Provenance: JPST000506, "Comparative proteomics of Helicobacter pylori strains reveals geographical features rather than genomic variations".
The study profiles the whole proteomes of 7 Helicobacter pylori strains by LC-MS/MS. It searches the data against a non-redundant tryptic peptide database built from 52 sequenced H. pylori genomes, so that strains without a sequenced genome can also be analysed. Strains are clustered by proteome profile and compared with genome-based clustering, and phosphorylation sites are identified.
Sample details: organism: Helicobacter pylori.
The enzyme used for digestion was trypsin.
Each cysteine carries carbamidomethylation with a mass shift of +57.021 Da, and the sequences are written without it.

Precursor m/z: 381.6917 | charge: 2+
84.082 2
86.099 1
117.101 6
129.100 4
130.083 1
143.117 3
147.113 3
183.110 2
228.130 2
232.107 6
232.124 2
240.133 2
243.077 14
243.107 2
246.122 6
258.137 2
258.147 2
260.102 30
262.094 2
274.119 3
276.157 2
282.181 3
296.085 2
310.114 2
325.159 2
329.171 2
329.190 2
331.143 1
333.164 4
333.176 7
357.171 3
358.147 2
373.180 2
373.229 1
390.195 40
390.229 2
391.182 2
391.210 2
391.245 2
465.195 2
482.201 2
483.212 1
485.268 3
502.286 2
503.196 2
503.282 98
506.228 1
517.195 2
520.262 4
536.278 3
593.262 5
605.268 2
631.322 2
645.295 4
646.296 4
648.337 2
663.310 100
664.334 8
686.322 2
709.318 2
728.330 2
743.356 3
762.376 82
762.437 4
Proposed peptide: VCIGGEK - near certain, 99%
Mods: only the fixed ones | Molecular formula: C31H55N9O11S | Mass error: -7.0 ppm | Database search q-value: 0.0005 | Precursor neutral mass: 761.369 Da | Order not shown by the fragments: none
Identified fragments:
84.082 2 Imm-K-NH3
86.099 1 ?
117.101 6 ?
129.100 4 ?
130.083 1 ?
143.117 3 ?
147.113 3 y1
183.110 2 ?
228.130 2 ?
232.107 6 ?
232.124 2 ?
240.133 2 ?
243.077 14 ?
243.107 2 ?
246.122 6 ?
258.137 2 ?
258.147 2 y2-H2O
260.102 30 b2
262.094 2 ?
274.119 3 CI internal
276.157 2 y2
282.181 3 ?
296.085 2 ?
310.114 2 ?
325.159 2 ?
329.171 2 ?
329.190 2 ?
331.143 1 CIG internal
333.164 4 ?
333.176 7 y3
357.171 3 ?
358.147 2 ?
373.180 2 precursor-NH3^2
373.229 1 ?
390.195 40 y4
390.229 2 ?
391.182 2 ?
391.210 2 ?
391.245 2 ?
465.195 2 ?
482.201 2 ?
483.212 1 ?
485.268 3 y5-H2O
502.286 2 ?
503.196 2 ?
503.282 98 y5
506.228 1 ?
517.195 2 ?
520.262 4 ?
536.278 3 ?
593.262 5 ?
605.268 2 ?
631.322 2 ?
645.295 4 y6-H2O
646.296 4 y6-NH3
648.337 2 ?
663.310 100 y6
664.334 8 ?
686.322 2 ?
709.318 2 ?
728.330 2 ?
743.356 3 ?
762.376 82 precursor
762.437 4 ?